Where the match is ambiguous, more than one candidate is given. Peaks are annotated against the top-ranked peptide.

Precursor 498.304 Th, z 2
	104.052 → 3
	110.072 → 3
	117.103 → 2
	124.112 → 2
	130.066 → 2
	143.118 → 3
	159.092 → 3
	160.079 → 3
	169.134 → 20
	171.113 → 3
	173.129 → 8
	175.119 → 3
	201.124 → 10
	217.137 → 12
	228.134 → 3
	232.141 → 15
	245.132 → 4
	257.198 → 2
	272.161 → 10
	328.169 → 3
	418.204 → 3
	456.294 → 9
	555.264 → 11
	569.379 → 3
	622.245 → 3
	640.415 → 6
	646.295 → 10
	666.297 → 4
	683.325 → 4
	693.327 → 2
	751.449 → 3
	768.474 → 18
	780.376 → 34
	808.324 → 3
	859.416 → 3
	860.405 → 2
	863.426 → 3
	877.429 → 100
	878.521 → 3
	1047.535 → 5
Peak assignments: {"175.12": "y1 +R", "456.29": "y4 +PAL", "569.38": "y5 +I", "640.42": "y6 +A", "768.47": "y7 +Q", "228.13": "b2 +VQ", "751.45": "y7-NH3"}
Peptide: VQQAIPALR
Reliability: 90%
Theoretical neutral mass: 994.5924 Da; Bonds covered: 5 of 8; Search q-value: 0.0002; Neutral mass: 994.593 Da
Likely also present: LMTVAVPPQHADGR, 3+, precursor 497.93. Ions: y2 232.14, b2 245.13, y4 418.20, y5 555.26, y6 683.33, y7 780.38, y8 877.43, y10 1047.54

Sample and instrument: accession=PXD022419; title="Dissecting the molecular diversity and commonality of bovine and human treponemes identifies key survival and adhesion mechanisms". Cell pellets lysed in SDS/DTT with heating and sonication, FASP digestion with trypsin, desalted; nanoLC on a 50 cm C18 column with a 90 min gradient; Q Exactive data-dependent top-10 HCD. Sample details: organism: Treponema phagedenis; material: cell pellet. The proteins had been digested by trypsin. For these measurements the instrument was Q Exactive.